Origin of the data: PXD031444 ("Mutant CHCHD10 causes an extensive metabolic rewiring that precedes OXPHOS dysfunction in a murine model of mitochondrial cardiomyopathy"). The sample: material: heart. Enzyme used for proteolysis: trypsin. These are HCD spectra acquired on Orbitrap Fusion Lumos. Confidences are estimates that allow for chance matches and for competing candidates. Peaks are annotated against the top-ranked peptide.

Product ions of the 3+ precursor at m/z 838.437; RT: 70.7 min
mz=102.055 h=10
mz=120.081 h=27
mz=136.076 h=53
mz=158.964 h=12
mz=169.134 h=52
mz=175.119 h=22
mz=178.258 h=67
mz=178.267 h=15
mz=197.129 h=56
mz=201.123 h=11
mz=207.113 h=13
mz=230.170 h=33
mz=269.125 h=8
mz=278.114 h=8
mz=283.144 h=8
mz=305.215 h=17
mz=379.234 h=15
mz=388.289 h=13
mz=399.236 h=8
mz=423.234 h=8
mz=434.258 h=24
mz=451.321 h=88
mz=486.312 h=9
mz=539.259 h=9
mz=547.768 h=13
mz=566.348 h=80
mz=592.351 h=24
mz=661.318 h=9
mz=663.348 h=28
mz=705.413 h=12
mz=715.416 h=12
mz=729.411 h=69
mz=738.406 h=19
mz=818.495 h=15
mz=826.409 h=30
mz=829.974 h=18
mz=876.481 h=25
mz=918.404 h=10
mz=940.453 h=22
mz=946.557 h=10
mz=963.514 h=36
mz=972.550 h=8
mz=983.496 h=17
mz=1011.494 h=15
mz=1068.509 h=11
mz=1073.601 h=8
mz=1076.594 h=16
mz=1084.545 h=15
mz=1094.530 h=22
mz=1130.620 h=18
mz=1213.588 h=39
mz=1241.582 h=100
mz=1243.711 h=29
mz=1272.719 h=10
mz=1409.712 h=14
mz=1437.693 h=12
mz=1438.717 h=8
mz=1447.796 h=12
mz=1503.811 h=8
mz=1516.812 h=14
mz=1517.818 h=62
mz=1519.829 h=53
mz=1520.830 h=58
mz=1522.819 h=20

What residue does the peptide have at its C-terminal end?
K, lysine.

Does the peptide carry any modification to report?
Yes. Modification entry: a TMTpro tag on K18.

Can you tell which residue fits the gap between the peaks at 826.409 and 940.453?
A difference of 114.044 is observed; it matches asparagine (N), residue mass 114.043.

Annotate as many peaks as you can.
102.055 is imm(E); 120.081 is imm(F); 136.076 is imm(Y); 169.134 is internal PV-CO; 197.129 is internal PV; 201.123 is internal IS; 278.114 is internal YN; 305.215 is whole tag; 399.236 is b3; 451.321 is y1; 547.768 is b9-H2O^2; 566.348 is y2; 663.348 is b5; 729.411 is y3; 826.409 is b6; 876.481 is y4; 940.453 is b7; 963.514 is y5; 983.496 is a8; 1011.494 is b8; 1076.594 is y6; 1094.530 is b9-H2O; 1213.588 is a10; 1241.582 is b10; 1272.719 is y8; 1409.712 is a12; 1437.693 is b12

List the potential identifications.
#1 RLETYYNATEPVISFYDK[TMTpro] 99%

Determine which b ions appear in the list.
b3, b5, b6, b7, b8, b10 and b12.